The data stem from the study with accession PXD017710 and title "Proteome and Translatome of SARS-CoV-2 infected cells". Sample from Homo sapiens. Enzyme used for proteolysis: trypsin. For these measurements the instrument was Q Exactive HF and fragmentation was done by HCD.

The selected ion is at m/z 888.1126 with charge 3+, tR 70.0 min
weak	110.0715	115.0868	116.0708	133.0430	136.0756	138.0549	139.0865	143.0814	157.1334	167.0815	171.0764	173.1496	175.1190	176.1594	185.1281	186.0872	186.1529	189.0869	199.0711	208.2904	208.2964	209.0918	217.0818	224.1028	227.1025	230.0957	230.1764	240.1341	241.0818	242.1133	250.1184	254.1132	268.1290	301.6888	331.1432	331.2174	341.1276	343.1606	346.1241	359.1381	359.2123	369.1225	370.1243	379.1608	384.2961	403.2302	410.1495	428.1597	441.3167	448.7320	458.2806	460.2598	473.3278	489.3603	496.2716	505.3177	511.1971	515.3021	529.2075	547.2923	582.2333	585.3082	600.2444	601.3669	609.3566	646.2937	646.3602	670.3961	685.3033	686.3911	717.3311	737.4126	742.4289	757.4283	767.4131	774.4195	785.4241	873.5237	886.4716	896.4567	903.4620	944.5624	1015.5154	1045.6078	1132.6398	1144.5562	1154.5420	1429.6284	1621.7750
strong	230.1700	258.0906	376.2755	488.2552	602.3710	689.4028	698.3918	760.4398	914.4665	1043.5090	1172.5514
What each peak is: 376.2755 y1 +K[TMT6plex] | 505.3177 y2 +E | 602.3710 y3 +P | 301.6888 y3^2 | 689.4028 y4 +S | 760.4398 y5 +A | 873.5237 y6 +I | 944.5624 y7 +A | 1045.6078 y8 +T | 1132.6398 y9 +S | 359.2123 b1 +[TMT6plex]-E | 488.2552 b2 +E | 585.3082 b3 +P | 698.3918 b4 +L | 785.4241 b5 +S | 914.4665 b6 +E | 1043.5090 b7 +E | 1172.5514 b8 +E | 1429.6284 b10 +PC[Carbamidomethyl] | 742.4289 y5-H2O | 767.4131 b5-H2O | 896.4567 b6-H2O | 1154.5420 b8-H2O | 331.2174 a1 | 460.2598 a2 | 670.3961 a4 | 757.4283 a5 | 886.4716 a6 | 1015.5154 a7 | 1144.5562 a8 | 157.1334 internal AI-CO | 171.0764 internal TS-H2O | 185.1281 internal AI | 189.0869 internal TS | 199.0711 internal SE-H2O | 209.0918 internal EP-H2O | 217.0818 internal SE | 227.1025 internal EP | 230.0957 internal PC[Carbamidomethyl]-CO | 258.0906 internal PC[Carbamidomethyl] | 341.1276 internal PC[Carbamidomethyl]T-H2O | 346.1241 internal SEE | 359.1381 internal PC[Carbamidomethyl]T | 685.3033 internal PLSEEE | 133.0430 C(cam) immonium | 230.1700 cleaved tag
Proposed sequence: [TMT6plex]-EEPLSEEEPC[Carbamidomethyl]TSTAIASPEK[TMT6plex], probability 99%
Elemental formula: C107[13C]8H186N24[15N]2O43S; Share of listed intensity explained: 75%; Protein: Nucleolar protein 58 (NOP58, Q9Y2X3); Location: 498-517; Taxon: Homo sapiens; Stretches of unproven order: P9-C10